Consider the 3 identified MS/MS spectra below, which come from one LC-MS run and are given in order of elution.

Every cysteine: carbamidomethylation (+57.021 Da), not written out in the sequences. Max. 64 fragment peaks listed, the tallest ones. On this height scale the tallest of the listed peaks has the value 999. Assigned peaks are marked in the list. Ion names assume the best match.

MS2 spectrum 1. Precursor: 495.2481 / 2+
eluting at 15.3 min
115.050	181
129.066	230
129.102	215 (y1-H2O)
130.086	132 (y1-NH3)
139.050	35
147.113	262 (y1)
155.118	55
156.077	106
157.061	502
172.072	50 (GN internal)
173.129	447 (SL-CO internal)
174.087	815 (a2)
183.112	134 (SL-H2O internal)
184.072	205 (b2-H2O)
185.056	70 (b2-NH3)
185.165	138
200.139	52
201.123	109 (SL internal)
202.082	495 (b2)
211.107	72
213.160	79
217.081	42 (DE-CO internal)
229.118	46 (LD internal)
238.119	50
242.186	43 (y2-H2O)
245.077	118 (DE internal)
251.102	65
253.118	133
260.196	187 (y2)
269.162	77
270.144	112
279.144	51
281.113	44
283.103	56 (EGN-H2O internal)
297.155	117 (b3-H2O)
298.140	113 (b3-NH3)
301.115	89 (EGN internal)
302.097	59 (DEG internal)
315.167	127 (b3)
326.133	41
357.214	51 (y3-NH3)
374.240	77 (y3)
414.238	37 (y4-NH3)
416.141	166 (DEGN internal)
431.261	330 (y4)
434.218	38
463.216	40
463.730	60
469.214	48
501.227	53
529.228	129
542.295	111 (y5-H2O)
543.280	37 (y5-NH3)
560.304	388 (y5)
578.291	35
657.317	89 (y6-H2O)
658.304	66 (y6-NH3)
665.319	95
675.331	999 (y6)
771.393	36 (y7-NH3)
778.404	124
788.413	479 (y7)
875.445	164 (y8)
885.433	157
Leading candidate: NSLDEGNLK (prob. 0.99)
Precursor mass error: -0.9 ppm | Peptide ends: one end was not made by the enzyme

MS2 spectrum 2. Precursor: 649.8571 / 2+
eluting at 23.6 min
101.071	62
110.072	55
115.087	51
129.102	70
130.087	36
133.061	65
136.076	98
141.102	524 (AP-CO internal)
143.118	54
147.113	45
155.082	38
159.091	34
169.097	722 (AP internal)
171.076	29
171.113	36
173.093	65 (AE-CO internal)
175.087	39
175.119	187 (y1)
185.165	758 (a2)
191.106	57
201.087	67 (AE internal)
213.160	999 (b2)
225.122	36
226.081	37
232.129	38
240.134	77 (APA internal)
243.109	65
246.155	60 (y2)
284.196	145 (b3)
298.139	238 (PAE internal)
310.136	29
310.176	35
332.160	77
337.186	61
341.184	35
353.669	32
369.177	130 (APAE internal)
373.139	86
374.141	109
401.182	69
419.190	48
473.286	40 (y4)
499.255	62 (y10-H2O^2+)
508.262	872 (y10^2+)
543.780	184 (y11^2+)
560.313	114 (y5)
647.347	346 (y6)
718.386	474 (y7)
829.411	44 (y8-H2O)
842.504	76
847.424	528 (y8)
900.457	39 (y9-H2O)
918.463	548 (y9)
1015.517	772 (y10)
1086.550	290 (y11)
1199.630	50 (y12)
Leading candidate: VLAPAEASSNLAR (prob. 0.99)
Precursor mass error: +0.5 ppm | Peptide ends: one end was not made by the enzyme

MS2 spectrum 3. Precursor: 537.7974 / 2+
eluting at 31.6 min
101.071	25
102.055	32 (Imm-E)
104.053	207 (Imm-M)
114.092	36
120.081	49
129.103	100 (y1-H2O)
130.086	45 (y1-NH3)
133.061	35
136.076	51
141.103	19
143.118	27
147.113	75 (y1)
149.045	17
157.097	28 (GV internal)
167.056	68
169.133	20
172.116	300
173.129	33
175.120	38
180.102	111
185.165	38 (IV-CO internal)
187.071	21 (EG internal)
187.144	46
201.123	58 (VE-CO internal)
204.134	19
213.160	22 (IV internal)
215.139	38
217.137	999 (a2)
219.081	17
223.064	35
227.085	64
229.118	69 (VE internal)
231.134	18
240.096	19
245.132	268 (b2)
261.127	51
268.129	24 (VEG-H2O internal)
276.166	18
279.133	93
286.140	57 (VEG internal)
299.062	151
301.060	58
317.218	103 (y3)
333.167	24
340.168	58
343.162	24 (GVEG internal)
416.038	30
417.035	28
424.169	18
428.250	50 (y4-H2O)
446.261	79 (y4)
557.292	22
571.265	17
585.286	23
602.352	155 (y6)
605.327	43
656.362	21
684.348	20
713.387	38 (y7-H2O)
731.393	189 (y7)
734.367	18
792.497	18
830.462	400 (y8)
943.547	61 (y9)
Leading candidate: MIVEGVEGIK (prob. 0.99)
Precursor mass error: +1.1 ppm | Peptide ends: one end was not made by the enzyme

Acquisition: Digested with trypsin. Precursors were fragmented using HCD; instrument: Q Exactive HF.